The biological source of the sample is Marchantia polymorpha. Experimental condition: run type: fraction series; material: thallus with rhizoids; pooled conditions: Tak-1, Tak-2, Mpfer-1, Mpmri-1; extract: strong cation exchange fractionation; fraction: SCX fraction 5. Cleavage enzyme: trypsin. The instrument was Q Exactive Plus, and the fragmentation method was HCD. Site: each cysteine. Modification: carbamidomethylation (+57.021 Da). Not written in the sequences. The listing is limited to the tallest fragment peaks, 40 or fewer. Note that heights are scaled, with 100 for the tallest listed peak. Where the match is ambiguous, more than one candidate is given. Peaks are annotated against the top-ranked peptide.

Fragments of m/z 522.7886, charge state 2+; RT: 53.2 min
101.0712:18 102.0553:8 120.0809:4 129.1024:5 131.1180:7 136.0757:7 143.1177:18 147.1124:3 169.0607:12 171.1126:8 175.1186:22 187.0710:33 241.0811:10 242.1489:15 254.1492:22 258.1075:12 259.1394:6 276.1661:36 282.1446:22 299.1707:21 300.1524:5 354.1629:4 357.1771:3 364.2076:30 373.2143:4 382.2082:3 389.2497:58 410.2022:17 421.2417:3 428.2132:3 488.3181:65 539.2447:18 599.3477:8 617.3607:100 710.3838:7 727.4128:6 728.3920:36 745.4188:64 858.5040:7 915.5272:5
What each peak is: y1 +R 175.1186, y2 +T 276.1661, y3 +I 389.2497, y4 +V 488.3181, y5 +E 617.3607, y6 +Q 745.4188, y6^2 373.2143, y7 +L 858.5040, y8 +G 915.5272, b2 +EG 187.0710, b3 +L 300.1524, b4 +Q 428.2132, y2-NH3 259.1394, y5-H2O 599.3477, y6-H2O 727.4128, y6-NH3 728.3920, y6-H2O^2 364.2076, y7-NH3^2 421.2417, b2-H2O 169.0607, b3-H2O 282.1446, b4-H2O 410.2022, b5-H2O 539.2447, a1 102.0553, int GL-CO 143.1177, int GL 171.1126, int LQ 242.1489, int QE 258.1075, int GLQ 299.1707, int QEV 357.1771, immonium Q 101.0712
Proposed peptide: EGLQEVITR, 99%
PTMs: none
Theoretical neutral mass: 1043.5611 Da
Mass error: +1.5 ppm
Share of listed intensity explained: 90%
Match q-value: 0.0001
Measured neutral mass: 1043.563 Da
Order not shown by the fragments: none